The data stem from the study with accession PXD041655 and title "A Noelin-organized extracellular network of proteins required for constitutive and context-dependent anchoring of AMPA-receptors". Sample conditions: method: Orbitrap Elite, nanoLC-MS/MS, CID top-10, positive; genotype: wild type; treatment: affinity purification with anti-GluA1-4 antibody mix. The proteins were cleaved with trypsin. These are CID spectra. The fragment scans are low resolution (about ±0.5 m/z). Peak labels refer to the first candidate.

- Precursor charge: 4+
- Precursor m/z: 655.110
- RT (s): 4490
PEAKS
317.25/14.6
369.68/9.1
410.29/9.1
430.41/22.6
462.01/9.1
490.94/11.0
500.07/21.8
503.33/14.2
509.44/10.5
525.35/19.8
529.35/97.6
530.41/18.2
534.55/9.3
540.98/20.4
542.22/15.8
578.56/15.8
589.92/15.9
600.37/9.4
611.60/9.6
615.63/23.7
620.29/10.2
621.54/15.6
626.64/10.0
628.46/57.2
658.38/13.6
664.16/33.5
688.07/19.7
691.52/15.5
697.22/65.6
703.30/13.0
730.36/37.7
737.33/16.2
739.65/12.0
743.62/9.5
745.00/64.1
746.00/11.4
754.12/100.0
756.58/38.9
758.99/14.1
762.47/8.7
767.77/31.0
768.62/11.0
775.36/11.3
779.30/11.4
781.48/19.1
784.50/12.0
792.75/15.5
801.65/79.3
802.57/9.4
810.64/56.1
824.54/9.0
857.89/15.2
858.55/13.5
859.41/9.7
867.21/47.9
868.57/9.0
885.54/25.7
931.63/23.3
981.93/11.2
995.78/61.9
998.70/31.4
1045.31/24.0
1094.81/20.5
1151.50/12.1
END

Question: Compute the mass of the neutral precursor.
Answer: Neutral mass: 2616.411 Da; formula: (m/z − 1.00728) × 4.

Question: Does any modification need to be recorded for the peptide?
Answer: The answer is yes: carbamidomethylation on C5.

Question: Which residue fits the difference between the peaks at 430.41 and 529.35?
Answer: Subtraction gives 98.94, which matches the residue mass of valine (V) (99.07).

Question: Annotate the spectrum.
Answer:
754.12  b12 2+
529.35  y5
801.65  b13-H2O 2+
745.00  b12-H2O 2+
995.78  b16 2+
628.46  y6
810.64  b13 2+
867.21  b14 2+
756.58  y7
664.16  y12 2+
998.70  y9
885.54  y8
1045.31  b17 2+
931.63  b15 2+
430.41  y4
500.07  y9 2+
1094.81  b18 2+
530.41  y5 13C
589.92  b9 2+
317.25  y3
703.30  b11 2+
1151.50  b19 2+
868.57  y8-NH3

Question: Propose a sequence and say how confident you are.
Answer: YLIDC[Carbamidomethyl]EVERINTILEQVVILGK
Reliability: near certain

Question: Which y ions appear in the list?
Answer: y3, y4, y5, y6, y7, y8, y9 and y12.

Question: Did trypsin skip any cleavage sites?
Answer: 1, located after R9.

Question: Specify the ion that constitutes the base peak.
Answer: That's b12 2+ at m/z 754.12, in other words the first 12 residues (YLIDCEVERINT), charge 2+.

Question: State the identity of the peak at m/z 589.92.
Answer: The ion observed at m/z 589.92 is b9 2+. It represents the first 9 residues (YLIDCEVER), charge 2+.